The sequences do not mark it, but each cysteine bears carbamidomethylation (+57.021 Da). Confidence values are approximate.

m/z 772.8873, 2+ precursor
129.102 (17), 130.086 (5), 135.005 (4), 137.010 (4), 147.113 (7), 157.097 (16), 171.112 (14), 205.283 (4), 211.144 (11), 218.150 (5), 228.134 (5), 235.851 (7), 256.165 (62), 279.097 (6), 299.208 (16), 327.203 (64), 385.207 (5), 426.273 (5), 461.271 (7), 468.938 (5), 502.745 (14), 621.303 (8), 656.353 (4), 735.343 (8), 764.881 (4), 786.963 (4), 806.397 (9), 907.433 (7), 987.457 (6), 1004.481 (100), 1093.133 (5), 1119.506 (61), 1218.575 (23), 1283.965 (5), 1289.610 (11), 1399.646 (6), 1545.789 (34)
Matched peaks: 129.102 = a2 | 130.086 = y1-NH3 | 147.113 = y1 | 157.097 = b2 | 171.112 = VA internal | 256.165 = b3 | 299.208 = y3-H2O | 327.203 = b4 | 385.207 = VAVD internal | 426.273 = b5 | 461.271 = y5 | 502.745 = y10++ | 621.303 = y6 | 735.343 = y7 | 907.433 = y9 | 987.457 = y10-NH3 | 1004.481 = y10 | 1119.506 = y11 | 1218.575 = y12 | 1289.610 = y13
What it could be: {"GVVAVDPTANCGSGLK": "near certain"}
Calculated monoisotopic mass: 1543.7664 Da | Matched intensity: 79% | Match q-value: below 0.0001 | Neutral mass: 1543.760 Da

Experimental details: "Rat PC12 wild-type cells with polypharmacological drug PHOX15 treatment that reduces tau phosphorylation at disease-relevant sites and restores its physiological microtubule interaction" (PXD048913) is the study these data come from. The material is from Rattus norvegicus. The proteins had been digested by trypsin. Mass spectrometer: Q Exactive.